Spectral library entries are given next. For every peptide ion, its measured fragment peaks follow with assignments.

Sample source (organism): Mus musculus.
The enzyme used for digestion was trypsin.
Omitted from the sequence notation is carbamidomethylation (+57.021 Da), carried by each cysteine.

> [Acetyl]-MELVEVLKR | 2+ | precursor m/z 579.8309
102.055|23 imm E; 104.053|10 imm M; 110.071|9; 120.081|42; 129.102|13; 130.065|6; 130.086|4; 136.075|14;
143.118|3; 146.063|23 a1+; 147.113|9; 159.091|5; 172.075|3; 174.058|37 b1+; 175.087|9; 175.119|24 y1+;
185.165|7 int(LV-CO); 197.128|3; 201.123|5 int(VE-CO); 213.159|4 int(LV); 215.139|9 int(EL-CO); 217.098|6; 229.118|5 int(VE); 233.164|7;
235.107|100; 243.133|7 int(EL); 248.160|13; 263.102|23; 276.065|7; 303.100|56 b2+; 303.213|8 y2+; 308.105|4;
332.123|9; 342.202|4 int(ELV); 361.244|9; 372.242|9 y6++; 388.190|7 a3+; 389.147|6; 416.184|24 b3+; 416.294|11 y3+;
421.190|4; 423.133|11; 428.782|8 y7++; 476.282|3; 484.298|9 y8-H2O++; 493.304|9 y8++; 508.224|3; 508.314|5;
515.256|6 b4+; 515.366|20 y4+; 536.216|8; 623.348|4; 626.396|3 y5-H2O+; 627.380|3 y5-NH3+; 644.305|3; 644.408|67 y5+;
668.343|15; 743.476|69 y6+; 765.361|3; 783.369|38; 856.561|24 y7+; 896.452|29; 967.594|4 y8-H2O+; 985.602|19 y8+
Confidence: almost certain

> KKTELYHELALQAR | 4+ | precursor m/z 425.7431
101.071|21 imm Q; 102.055|26 imm E; 110.072|41 imm H; 115.087|8; 120.081|22; 129.102|51 b2++; 130.086|11; 136.076|35 imm Y;
143.118|17; 147.113|26; 155.081|11; 157.133|7; 158.092|19 y1-NH3+; 173.092|30; 173.128|9; 175.119|50 y1+;
179.098|9 y3-NH3++; 183.113|15; 197.128|9; 201.087|22; 201.123|19; 203.103|6; 215.138|7; 229.119|11;
240.170|7 b2-NH3+; 242.150|10 int(LQ); 246.156|60 y2+; 249.159|13; 267.109|7 int(HE); 302.168|6; 310.175|7; 339.178|8;
341.218|8 b3-NH3+; 356.206|8 y3-H2O+; 357.187|63 y3-NH3+; 366.537|7; 374.214|100 y3+; 381.211|19; 436.754|7; 442.239|17 b7-NH3++;
450.749|14 b7++; 470.272|9 y4-NH3+; 487.299|27 y4+; 492.762|7; 501.272|10; 506.759|30 b8-NH3++; 509.275|7; 515.270|39 b8++;
537.301|15; 549.306|11; 551.288|6; 557.816|18; 558.330|28 y5+; 559.341|6; 563.299|15 b9-NH3++; 571.815|24 b9++;
574.324|10; 598.820|14 b10-NH3++; 607.331|30 b10++; 622.354|34; 650.387|29; 671.420|7 y6+; 680.349|7; 737.381|40
Confidence: almost certain

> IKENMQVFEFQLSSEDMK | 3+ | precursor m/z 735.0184
101.071|12 imm Q; 102.055|8 imm E; 104.053|7 imm M; 110.072|11; 120.081|100 imm F; 129.102|42 y1-H2O+; 130.087|8 y1-NH3+; 136.076|18;
147.113|19 y1+; 153.102|8; 157.097|10; 175.119|10; 183.113|12; 185.092|11; 185.165|46; 201.105|7;
201.124|8; 213.160|39; 219.150|9; 229.099|9; 238.118|9; 254.150|8; 276.135|13; 277.118|14;
278.153|19 y2+; 310.121|10; 353.220|9 b3-H2O+; 371.155|20; 376.168|7; 393.181|10 y3+; 401.131|38; 419.141|7 int(SSED);
423.206|10; 442.191|9; 461.273|7; 609.253|14 y5+; 684.385|7; 696.287|46 y6+; 703.357|7; 744.370|10 b6+;
768.367|10; 809.371|41 y7+; 818.391|16; 843.440|16 b7+; 860.452|11; 891.444|7; 891.939|13; 900.373|8;
920.402|14 y8-NH3+; 937.430|11 y8+; 949.480|7; 949.973|9; 957.503|52; 997.487|8; 1005.481|9; 1005.989|20;
1006.492|27; 1013.468|13; 1041.497|7; 1084.494|13 y9+; 1119.558|11 b9+; 1120.548|8; 1142.512|7; 1178.548|7
Confidence: almost certain